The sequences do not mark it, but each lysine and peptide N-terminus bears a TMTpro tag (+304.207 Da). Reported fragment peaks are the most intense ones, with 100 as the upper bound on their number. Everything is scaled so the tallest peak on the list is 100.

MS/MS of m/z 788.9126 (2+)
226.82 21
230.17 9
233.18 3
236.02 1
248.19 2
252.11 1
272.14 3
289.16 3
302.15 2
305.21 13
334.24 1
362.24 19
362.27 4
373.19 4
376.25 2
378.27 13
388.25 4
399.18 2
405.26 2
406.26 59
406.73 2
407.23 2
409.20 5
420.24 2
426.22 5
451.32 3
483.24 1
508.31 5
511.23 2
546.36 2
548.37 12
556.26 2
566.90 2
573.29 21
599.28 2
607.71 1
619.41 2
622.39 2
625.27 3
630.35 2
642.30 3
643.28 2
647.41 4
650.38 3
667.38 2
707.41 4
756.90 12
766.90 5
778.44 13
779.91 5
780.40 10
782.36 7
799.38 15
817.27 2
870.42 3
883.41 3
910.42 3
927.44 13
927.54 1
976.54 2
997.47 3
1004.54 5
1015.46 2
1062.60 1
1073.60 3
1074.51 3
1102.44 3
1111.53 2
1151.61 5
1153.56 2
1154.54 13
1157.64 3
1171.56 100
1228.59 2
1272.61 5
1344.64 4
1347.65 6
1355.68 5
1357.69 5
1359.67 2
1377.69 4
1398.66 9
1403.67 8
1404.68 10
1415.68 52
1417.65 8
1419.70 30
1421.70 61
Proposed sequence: TPFGAPEFHNR 0.99
Molecular formula: C66[13C]7H106N18[15N]2O19
Mass error: -0.8 ppm
Intensity explained: 49%
Bonds covered: 8 of 10
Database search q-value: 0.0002
Protein's organism: Bdellovibrio bacteriovorus
Measured neutral mass: 1575.811 Da
Order not shown by the fragments: P6-E7, N10-R11
Identified fragments: 252.11 = int(HN); 272.14 = y_2-NH3; 289.16 = y_2; 302.15 = int(PFG); 305.21 = tag ion; 373.19 = int(PFGA); 378.27 = a_1; 399.18 = int(FHN); 406.26 = b_1; 409.20 = y_3-NH3; 426.22 = y_3; 511.23 = int(PEFH); 556.26 = y_4-NH3; 573.29 = y_4; 599.28 = int(PFGAPE); 622.39 = a_3; 625.27 = int(PEFHN); 650.38 = b_3; 707.41 = b_4; 778.44 = b_5; 779.91 = prec-H2O(2+); 780.40 = prec-NH3(2+); 782.36 = y_6-NH3; 799.38 = y_6; 870.42 = y_7; 910.42 = y_8-NH3; 927.44 = y_8; 976.54 = a_7; 1004.54 = b_7; 1074.51 = y_9; 1151.61 = b_8; 1153.56 = y_10-H2O; 1154.54 = y_10-NH3; 1171.56 = y_10

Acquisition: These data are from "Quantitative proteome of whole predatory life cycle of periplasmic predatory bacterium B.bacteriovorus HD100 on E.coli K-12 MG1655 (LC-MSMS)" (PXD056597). Sample from Bdellovibrio bacteriovorus HD100. Experimental condition: strain: HD100 and K-12 MG1655; material: cell pellet; genotype: wild type; medium: Ca/HEPES buffer. Enzyme used for proteolysis: trypsin. Measurements were performed with Orbitrap Fusion Lumos as the instrument.